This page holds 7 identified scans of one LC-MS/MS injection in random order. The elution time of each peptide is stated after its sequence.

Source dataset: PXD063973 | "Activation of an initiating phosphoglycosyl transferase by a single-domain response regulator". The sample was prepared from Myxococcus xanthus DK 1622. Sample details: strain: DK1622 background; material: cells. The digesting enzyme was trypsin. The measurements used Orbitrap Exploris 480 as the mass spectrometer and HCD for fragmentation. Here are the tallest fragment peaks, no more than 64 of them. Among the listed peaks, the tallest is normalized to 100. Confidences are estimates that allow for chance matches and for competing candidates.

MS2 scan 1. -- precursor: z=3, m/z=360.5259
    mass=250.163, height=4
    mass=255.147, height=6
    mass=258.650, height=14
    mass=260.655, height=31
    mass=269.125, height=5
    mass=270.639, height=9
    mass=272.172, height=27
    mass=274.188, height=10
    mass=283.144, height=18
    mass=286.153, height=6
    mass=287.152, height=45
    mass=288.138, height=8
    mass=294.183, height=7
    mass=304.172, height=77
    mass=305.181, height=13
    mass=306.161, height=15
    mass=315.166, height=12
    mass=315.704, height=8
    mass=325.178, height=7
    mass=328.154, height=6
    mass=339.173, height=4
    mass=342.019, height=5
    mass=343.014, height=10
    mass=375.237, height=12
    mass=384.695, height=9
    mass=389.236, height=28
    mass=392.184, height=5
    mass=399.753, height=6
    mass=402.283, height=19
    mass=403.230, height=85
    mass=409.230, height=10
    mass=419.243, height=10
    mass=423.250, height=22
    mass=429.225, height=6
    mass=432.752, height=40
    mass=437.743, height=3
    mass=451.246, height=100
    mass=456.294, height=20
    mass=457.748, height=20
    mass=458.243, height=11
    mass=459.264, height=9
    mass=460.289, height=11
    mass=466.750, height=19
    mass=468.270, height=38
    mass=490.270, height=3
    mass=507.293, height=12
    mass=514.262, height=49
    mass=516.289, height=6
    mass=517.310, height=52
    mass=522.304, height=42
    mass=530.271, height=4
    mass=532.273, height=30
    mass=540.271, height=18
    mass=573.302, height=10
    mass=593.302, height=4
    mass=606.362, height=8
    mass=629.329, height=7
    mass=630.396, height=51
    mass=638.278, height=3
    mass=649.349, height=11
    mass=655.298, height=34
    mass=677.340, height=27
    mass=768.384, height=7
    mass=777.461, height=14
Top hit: FRFPEVER
Confidence: 99%
What each peak is: 403.230 [y3] | 532.273 [y4] | 629.329 [y5] | 315.166 [y5++] | 466.750 [y7++] | 451.246 [b3] | 677.340 [b5] | 339.173 [b5++] | 286.153 [y2-H2O] | 514.262 [y4-H2O] | 306.161 [y5-H2O++] | 457.748 [y7-H2O++] | 287.152 [b2-NH3] | 423.250 [a3] | 649.349 [a5] | 530.271 [internal RFPE]
Probably co-isolated: FYLDMHPR, 3+, precursor 360.18. Ions: 272.172 [y2] | 409.230 [y3] | 540.271 [y4] | 655.298 [y5] | 768.384 [y6]
RT (min): 21.0

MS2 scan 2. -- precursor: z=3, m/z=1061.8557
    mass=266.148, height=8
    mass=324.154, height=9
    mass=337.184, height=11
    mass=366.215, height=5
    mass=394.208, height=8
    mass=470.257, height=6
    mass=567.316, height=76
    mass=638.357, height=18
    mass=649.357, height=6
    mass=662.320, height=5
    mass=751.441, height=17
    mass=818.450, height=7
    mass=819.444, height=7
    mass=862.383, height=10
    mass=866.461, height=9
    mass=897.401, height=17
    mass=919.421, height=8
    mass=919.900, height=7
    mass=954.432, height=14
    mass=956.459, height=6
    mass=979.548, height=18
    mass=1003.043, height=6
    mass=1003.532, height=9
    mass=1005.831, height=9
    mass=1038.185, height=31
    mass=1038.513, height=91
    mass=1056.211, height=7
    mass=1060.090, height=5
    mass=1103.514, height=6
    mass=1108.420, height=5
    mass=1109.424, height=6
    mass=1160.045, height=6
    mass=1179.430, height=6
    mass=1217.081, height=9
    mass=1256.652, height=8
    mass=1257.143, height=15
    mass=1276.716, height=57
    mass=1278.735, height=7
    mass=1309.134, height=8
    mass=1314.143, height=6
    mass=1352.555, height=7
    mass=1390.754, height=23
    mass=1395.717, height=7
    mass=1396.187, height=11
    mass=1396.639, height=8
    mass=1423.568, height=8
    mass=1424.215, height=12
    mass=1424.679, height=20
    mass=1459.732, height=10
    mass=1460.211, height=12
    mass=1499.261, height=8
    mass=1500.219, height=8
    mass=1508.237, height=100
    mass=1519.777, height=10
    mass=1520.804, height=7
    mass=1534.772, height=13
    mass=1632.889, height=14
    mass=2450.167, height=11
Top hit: APPAGYDYDDNPFKLENPSILDIAPPEPK
Confidence: 99%
What each peak is: 470.257 [y4] | 567.316 [y5] | 638.357 [y6] | 751.441 [y7] | 866.461 [y8] | 979.548 [y9] | 1276.716 [y12] | 1390.754 [y13] | 1519.777 [y14] | 1632.889 [y15] | 1003.043 [y18++] | 1060.090 [y19++] | 1256.652 [y22++] | 1314.143 [y23++] | 1424.215 [y25++] | 1459.732 [y26++] | 1508.237 [y27++] | 1005.831 [y27+++] | 1038.185 [y28+++] | 266.148 [b3] | 337.184 [b4] | 394.208 [b5] | 1423.568 [b13] | 897.401 [b16++] | 954.432 [b17++] | 1217.081 [b22++] | 1309.134 [b24++] | 366.215 [a5] | 324.154 [internal PPE] | 1038.513 [y28+++ iso1] | 1257.143 [y22++ iso1]
RT (min): 34.7

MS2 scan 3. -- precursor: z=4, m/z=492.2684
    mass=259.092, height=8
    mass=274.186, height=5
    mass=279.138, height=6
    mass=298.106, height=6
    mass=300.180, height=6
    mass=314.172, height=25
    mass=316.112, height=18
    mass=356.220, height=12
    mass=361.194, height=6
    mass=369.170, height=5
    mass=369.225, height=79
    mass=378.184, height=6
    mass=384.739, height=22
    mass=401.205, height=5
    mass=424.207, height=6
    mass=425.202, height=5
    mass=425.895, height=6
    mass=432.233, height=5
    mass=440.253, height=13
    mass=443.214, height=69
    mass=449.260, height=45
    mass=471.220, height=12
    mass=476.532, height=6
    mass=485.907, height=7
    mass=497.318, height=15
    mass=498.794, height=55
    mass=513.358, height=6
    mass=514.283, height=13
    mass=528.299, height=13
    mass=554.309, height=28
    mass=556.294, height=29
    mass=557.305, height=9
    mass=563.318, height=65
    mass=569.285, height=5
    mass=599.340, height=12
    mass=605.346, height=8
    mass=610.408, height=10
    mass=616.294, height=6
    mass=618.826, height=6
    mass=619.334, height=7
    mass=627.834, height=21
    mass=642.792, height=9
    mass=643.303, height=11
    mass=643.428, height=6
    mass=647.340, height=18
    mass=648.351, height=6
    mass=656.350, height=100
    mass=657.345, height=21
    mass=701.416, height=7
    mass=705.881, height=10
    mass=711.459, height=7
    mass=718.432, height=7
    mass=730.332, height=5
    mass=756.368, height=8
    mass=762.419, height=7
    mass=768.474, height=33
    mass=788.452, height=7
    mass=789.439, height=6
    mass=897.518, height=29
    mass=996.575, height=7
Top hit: AEIEIVGEEVEGTLKPPR
Confidence: 99%
What each peak is: 369.225 [y3] | 497.318 [y4] | 610.408 [y5] | 711.459 [y6] | 768.474 [y7] | 384.739 [y7++] | 897.518 [y8] | 449.260 [y8++] | 996.575 [y9] | 498.794 [y9++] | 563.318 [y10++] | 627.834 [y11++] | 656.350 [y12++] | 705.881 [y13++] | 762.419 [y14++] | 314.172 [b3] | 443.214 [b4] | 556.294 [b5] | 440.253 [y8-H2O++] | 554.309 [y10-H2O++] | 618.826 [y11-H2O++] | 619.334 [y11-NH3++] | 647.340 [y12-H2O++] | 425.202 [b4-H2O] | 528.299 [a5] | 259.092 [internal EE] | 316.112 [internal GEE] | 356.220 [internal IEI] | 401.205 [internal EGTL]
RT (min): 28.2

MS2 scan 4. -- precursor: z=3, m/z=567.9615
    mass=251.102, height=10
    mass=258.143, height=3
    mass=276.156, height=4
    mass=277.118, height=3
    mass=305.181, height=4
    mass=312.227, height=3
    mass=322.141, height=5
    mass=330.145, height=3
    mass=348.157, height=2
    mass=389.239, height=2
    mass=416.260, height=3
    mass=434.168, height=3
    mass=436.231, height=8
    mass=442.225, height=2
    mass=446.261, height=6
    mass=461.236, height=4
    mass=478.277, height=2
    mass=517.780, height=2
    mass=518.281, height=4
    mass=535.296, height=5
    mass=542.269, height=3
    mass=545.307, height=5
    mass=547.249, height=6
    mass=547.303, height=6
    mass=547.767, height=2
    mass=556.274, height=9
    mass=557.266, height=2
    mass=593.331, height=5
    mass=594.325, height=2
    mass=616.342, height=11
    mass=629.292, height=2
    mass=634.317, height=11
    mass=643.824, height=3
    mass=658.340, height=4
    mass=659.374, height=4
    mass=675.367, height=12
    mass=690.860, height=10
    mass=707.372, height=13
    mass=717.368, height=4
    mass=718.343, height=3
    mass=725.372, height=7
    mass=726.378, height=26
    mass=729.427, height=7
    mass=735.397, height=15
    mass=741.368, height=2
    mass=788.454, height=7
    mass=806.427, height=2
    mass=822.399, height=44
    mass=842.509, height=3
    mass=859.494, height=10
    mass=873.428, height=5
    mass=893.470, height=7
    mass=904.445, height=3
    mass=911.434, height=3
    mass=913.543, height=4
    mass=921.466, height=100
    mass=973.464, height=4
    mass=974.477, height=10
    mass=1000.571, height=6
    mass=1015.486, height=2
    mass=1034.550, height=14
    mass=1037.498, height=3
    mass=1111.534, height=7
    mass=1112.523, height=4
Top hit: TMFANHSALLAEQLR
Confidence: 99%
What each peak is: 416.260 [y3] | 545.307 [y4] | 616.342 [y5] | 729.427 [y6] | 842.509 [y7] | 913.543 [y8] | 1000.571 [y9] | 735.397 [y13++] | 973.464 [b9] | 643.824 [b12++] | 726.378 [y13-H2O++]
Probably co-isolated: VLVDNFGIEK, 2+, precursor 567.32. Ions: 276.156 [y2] | 312.227 [b3] | 389.239 [y3] | 446.261 [y4] | 593.331 [y5] | 707.372 [y6] | 822.399 [y7] | 921.466 [y8] | 1034.550 [y9]
RT (min): 24.4

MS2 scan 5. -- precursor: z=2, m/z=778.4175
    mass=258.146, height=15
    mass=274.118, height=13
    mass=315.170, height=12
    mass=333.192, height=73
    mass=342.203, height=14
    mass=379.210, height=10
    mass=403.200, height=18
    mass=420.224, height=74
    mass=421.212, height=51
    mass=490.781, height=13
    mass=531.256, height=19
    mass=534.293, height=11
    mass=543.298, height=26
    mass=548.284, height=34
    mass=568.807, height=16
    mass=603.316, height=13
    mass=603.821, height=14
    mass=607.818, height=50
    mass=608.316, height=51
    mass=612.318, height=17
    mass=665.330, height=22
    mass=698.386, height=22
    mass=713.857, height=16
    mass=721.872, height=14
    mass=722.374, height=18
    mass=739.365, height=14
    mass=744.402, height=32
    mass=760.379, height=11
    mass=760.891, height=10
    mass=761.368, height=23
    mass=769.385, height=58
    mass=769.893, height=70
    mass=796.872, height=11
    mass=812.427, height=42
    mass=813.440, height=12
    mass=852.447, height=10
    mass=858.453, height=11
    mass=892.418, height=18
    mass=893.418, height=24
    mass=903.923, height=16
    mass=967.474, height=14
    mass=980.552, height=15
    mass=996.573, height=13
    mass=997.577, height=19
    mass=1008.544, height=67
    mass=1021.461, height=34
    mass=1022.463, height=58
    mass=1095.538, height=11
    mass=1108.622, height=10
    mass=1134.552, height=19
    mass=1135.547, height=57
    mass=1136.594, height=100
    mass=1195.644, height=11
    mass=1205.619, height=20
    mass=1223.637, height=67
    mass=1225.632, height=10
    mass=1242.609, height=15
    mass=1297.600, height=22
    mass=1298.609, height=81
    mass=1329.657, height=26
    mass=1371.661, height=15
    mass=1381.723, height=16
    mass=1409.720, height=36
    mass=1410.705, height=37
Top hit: LLDEARNPVQSWK
Confidence: 99%
What each peak is: 333.192 [y2] | 420.224 [y3] | 548.284 [y4] | 744.402 [y6] | 858.453 [y7] | 543.298 [y9++] | 607.818 [y10++] | 1329.657 [y11] | 665.330 [y11++] | 721.872 [y12++] | 342.203 [b3] | 698.386 [b6] | 812.427 [b7] | 1008.544 [b9] | 1136.594 [b10] | 568.807 [b10++] | 1223.637 [b11] | 612.318 [b11++] | 1409.720 [b12] | 403.200 [y3-NH3] | 531.256 [y4-NH3] | 421.212 [y7-NH3++] | 534.293 [y9-H2O++] | 1205.619 [b11-H2O] | 603.316 [b11-H2O++] | 980.552 [a9] | 1195.644 [a11] | 1381.723 [a12] | 769.893 [parent-NH3++] | 274.118 [internal SW] | 603.821 [b11-H2O++ iso1] | 608.316 [y10++ iso1] | 722.374 [y12++ iso1]
Probably co-isolated: GKEFQDITNETFK, 2+, precursor 778.88. Ions: 739.365 [y6] | 852.447 [y7] | 967.474 [y8] | 1095.538 [y9] | 1242.609 [y10]
RT (min): 20.3

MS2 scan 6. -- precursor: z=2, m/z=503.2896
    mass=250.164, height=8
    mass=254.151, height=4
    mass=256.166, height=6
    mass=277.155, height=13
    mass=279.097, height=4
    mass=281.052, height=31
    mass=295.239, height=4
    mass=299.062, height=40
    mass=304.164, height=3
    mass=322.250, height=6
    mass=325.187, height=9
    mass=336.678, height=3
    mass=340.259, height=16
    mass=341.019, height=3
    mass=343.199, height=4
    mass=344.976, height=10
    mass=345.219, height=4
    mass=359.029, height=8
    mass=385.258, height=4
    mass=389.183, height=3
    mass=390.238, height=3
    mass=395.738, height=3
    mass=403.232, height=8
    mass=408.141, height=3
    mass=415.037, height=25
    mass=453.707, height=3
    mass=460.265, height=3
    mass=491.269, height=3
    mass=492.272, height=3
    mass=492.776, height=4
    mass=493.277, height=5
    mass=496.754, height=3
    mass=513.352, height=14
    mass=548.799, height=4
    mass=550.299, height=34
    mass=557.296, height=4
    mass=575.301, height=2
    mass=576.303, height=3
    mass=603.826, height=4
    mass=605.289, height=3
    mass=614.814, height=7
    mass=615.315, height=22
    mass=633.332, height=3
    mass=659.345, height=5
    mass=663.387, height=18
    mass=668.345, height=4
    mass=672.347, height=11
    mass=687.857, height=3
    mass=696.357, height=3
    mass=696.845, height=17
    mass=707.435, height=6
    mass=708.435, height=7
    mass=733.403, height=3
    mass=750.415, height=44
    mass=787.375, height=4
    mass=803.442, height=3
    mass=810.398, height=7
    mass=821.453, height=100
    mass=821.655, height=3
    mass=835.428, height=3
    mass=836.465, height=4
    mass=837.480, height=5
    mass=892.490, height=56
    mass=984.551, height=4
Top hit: IAASIFVER
Confidence: 99%
What each peak is: 304.164 [y2] | 403.232 [y3] | 550.299 [y4] | 663.387 [y5] | 750.415 [y6] | 821.453 [y7] | 892.490 [y8] | 256.166 [b3] | 343.199 [b4] | 803.442 [y7-H2O] | 325.187 [b4-H2O]
RT (min): 24.0

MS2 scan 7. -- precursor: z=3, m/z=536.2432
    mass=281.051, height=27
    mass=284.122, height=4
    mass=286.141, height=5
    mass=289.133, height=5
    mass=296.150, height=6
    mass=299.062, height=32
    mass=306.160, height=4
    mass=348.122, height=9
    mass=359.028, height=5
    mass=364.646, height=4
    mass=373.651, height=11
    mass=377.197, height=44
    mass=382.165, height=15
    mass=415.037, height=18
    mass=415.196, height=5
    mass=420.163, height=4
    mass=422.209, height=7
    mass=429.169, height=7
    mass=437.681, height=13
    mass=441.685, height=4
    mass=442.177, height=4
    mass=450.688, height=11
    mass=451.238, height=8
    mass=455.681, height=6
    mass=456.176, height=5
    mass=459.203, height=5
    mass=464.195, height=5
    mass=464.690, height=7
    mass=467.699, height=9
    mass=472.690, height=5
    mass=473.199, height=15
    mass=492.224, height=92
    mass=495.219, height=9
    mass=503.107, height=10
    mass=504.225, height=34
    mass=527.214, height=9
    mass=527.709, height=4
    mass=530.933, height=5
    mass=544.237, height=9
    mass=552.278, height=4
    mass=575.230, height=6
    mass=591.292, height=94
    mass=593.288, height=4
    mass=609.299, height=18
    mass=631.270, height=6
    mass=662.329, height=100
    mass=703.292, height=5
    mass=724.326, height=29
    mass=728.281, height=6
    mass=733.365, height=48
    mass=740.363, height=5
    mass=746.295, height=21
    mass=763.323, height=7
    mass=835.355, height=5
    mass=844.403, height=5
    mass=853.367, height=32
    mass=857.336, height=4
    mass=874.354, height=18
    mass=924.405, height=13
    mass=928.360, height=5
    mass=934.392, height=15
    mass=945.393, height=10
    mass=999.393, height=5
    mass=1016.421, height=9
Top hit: GNKDESDQAAVDAMR
Confidence: 99%
What each peak is: 306.160 [y2] | 377.197 [y3] | 492.224 [y4] | 591.292 [y5] | 296.150 [y5++] | 662.329 [y6] | 733.365 [y7] | 415.196 [b4] | 544.237 [b5] | 631.270 [b6] | 746.295 [b7] | 373.651 [b7++] | 874.354 [b8] | 437.681 [b8++] | 945.393 [b9] | 473.199 [b9++] | 1016.421 [b10] | 289.133 [y2-NH3] | 844.403 [y8-NH3] | 422.209 [y8-H2O++] | 527.214 [b5-NH3] | 728.281 [b7-H2O] | 364.646 [b7-H2O++] | 857.336 [b8-NH3] | 429.169 [b8-NH3++] | 928.360 [b9-NH3] | 464.195 [b9-H2O++] | 464.690 [b9-NH3++] | 999.393 [b10-NH3] | 286.141 [internal AVD]
Probably co-isolated: M[Oxidation]AEDGTFER, 2+, precursor 536.22. Ions: 348.122 [b3] | 552.278 [y4] | 609.299 [y5] | 724.326 [y6] | 853.367 [y7] | 924.405 [y8]
RT (min): 12.1